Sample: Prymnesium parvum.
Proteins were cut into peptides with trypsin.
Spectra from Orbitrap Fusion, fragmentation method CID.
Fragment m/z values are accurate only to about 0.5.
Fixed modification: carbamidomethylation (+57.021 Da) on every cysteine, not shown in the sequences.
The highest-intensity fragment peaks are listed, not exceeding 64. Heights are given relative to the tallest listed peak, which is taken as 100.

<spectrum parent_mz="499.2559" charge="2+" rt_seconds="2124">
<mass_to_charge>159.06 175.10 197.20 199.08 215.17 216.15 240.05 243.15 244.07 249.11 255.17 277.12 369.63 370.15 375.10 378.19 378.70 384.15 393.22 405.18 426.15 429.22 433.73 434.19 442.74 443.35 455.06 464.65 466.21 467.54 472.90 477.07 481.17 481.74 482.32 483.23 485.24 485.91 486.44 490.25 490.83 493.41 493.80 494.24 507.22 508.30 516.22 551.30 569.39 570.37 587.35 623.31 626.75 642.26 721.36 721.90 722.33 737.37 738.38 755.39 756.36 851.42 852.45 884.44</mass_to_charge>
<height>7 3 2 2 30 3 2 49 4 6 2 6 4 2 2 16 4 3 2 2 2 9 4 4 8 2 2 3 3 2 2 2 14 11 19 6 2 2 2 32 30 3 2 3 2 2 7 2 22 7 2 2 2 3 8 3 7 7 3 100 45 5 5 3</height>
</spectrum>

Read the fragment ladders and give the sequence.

Precursor m/z = 499.2559, charge = 2+, neutral mass = 996.497 Da.

y ions in order from the C-terminus, measured from water plus a proton (19.018):
y ion 482.32: +463.30 = a stretch of undetermined residues
y ion 569.39: +87.07 = S
y ion 755.39: +186.00 = W
y ion 884.44: +129.05 = E
Gap between the last y ion and the whole peptide (MH+): 113.06 = L/I

Series: b; read from: N-terminus; start: a proton (1.007):
b2 243.15: +242.14 = maybe E + L/I, or K/Q + N; order not shown
b3 429.22: +186.07 = W
b4 516.22: +87.00 = S
b ion 851.42: +335.20 = a stretch of undetermined residues
The gap from the last b ion to the whole peptide (MH+, less water) is 128.07, which corresponds to K/Q

Partial sequence: LEWS[335.20](K/Q). Leu and Ile weigh the same, so both are written L.

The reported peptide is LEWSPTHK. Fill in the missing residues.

- PTH: calculated 335.159, observed 335.20
Whole peptide: calculated 996.503 Da, measured 996.497.

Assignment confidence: 99%
Identified fragments: imm. W 159.06, a(2) 215.17, b(2) 243.15, y(6)(2+) 378.19, b(3) 429.22, y(7)(2+) 442.74, y(4) 482.32, y(4) isotope 483.23, parent-H2O(2+) 490.25, b(4) 516.22, y(5)-H2O 551.30, y(5) 569.39, y(5) isotope 570.37, y(6)-H2O 737.37, y(6) 755.39, y(6) isotope 756.36, b(7) 851.42, y(7) 884.44